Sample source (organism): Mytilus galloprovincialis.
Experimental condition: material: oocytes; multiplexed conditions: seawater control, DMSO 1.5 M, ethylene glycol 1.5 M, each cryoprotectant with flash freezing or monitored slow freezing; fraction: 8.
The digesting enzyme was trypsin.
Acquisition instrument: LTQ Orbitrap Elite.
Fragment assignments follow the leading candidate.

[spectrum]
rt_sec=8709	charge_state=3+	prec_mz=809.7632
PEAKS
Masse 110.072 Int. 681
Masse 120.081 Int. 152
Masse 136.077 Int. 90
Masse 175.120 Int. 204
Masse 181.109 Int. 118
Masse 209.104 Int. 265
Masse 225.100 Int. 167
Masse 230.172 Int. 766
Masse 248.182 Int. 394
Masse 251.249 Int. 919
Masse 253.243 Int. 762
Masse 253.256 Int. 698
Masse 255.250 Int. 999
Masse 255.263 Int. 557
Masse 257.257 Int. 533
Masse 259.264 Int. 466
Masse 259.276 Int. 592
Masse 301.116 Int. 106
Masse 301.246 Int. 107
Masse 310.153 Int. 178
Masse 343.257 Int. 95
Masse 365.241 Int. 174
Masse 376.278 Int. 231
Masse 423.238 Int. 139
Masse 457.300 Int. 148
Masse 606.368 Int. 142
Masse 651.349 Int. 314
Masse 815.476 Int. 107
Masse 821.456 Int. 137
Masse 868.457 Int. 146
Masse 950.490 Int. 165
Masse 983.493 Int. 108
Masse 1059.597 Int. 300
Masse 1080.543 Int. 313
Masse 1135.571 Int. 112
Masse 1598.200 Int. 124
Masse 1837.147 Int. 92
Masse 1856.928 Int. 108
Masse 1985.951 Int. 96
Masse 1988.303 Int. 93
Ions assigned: H immonium (110.072), F immonium (120.081), a2 (181.109), b2 (209.104), whole tag (230.172), int. GEN (301.116), b3 (310.153), y1 (376.278), b4 (423.238), y3 (606.368), b6 (651.349), b8 (821.456), y5 (868.457), b9 (950.490), y6 (983.493), y7 (1080.543), b11 (1135.571)
Putative peptide: HATIIDIGENAIVPDDFTEK[TMT6plex], 0.98
Modified residues: a TMT 6/10/11-plex tag on K20
Formula: C105[13C]4H172N25[15N]O36
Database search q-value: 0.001
Organism: Mytilus galloprovincialis
Measured neutral mass: 2426.268 Da
Order not fixed by the main ion series: H1-A2, I5-D6, I7-G8, N10-A11, I12-V13, D16-F17, T18-E19